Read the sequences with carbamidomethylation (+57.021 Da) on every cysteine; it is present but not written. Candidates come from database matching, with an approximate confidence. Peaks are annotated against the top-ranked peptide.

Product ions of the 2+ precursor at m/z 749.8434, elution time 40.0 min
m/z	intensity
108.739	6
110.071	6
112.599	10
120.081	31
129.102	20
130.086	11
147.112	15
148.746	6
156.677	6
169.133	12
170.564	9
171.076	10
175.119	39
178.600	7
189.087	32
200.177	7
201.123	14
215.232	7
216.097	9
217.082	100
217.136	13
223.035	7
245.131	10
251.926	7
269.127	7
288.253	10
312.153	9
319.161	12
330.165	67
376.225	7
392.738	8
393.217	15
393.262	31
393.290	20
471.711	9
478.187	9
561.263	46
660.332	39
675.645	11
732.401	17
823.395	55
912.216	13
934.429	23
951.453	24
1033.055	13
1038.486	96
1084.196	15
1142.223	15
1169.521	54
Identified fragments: y1 at 147.112, y3 at 319.161, y5 at 561.263, y6 at 660.332, y7 at 823.395, y8 at 951.453, y9 at 1038.486, y10 at 1169.521, b2 at 217.082, b3 at 330.165, y1-H2O at 129.102, y1-NH3 at 130.086, y8-NH3 at 934.429, b3-H2O at 312.153, a2 at 189.087, internal-SQ at 216.097, internal-IM-CO at 217.136, internal-IM at 245.131
Interpretation: SEIMSQYVNQGDK, near certain
Mods: none
Calculated monoisotopic mass: 1497.6770 Da
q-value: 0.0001
Protein's organism: Schistosoma mansoni
Observed mass: 1497.672 Da
Residues the ladder does not order: S1-E2, N9-Q10, G11-D12

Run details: The sample under study is from Schistosoma mansoni. Experimental condition: material: esophageal fragment of adult worm; time: adult, 45 days after mouse infection. enzyme=trypsin. Spectra were acquired on Q Exactive HF.